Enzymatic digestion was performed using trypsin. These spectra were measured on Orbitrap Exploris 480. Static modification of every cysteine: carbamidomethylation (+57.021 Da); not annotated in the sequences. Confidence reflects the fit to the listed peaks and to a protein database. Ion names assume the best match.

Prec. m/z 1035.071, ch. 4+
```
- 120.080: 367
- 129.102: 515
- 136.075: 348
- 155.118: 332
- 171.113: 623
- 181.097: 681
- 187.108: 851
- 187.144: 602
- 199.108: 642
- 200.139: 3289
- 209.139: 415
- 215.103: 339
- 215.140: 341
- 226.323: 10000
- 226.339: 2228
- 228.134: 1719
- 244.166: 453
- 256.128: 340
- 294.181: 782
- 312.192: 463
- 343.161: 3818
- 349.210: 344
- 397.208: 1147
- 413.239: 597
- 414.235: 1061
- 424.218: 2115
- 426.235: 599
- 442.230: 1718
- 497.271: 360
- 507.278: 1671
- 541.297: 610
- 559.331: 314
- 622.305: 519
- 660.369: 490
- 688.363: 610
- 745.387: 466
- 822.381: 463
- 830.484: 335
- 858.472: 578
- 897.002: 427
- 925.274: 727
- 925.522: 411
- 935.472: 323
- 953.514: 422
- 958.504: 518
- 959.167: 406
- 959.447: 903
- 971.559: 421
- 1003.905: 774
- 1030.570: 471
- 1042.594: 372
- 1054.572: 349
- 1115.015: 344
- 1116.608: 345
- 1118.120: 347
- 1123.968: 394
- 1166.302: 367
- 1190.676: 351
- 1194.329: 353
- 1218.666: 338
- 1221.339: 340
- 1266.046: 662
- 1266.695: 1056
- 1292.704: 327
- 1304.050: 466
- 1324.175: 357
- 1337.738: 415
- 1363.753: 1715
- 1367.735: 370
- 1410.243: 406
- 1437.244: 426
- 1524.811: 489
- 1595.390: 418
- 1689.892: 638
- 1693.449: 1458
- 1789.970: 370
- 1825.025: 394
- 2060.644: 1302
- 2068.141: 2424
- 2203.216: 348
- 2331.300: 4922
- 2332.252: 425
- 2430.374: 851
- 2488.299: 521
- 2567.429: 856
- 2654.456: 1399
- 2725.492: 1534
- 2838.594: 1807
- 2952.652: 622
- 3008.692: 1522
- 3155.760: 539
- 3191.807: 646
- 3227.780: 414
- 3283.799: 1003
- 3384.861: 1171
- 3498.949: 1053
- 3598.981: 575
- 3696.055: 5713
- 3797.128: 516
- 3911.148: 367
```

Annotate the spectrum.
349.21 = y3 +TTK, 507.28 = y5 +GT, 622.31 = y6 +D, 822.38 = y8 +AE, 959.45 = y9 +H, 897.00 = y17 2+, 2331.30 = y22, 2430.37 = y23 +V, 2567.43 = y24 +H, 2654.46 = y25 +S, 2725.49 = y26 +A, 2838.59 = y27 +L, 3008.69 = y29 +GI, 3155.76 = y30 +F, 3283.80 = y32 +GA, 3384.86 = y33 +T, 3598.98 = y35 +TL, 3696.06 = y36 +P, 1304.05 = y38 3+ +DV, 228.13 = b2 +QV, 343.16 = b3 +D, 442.23 = b4 +V, 129.10 = y1-H2O, 424.22 = b4-H2O, 1689.89 = b17-H2O, 3498.95 = b34-NH3, 200.14 = a2, 414.24 = a4, 1030.57 = prec-H2O 4+, 171.11 = int(GI), 181.10 = int(PT-H2O), 187.11 = int(VD-CO), 187.14 = int(TL-CO), 199.11 = int(PT), 215.10 = int(VD), 215.14 = int(TL), 294.18 = int(PTL-H2O), 312.19 = int(PTL), 413.24 = int(PTLT), 541.30 = int(PTLTGA), 120.08 = imm(F)

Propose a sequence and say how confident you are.
QVDVPTLTGAFGILASHVPTLQVLRPGLVVVHAEDGTTTK 0.98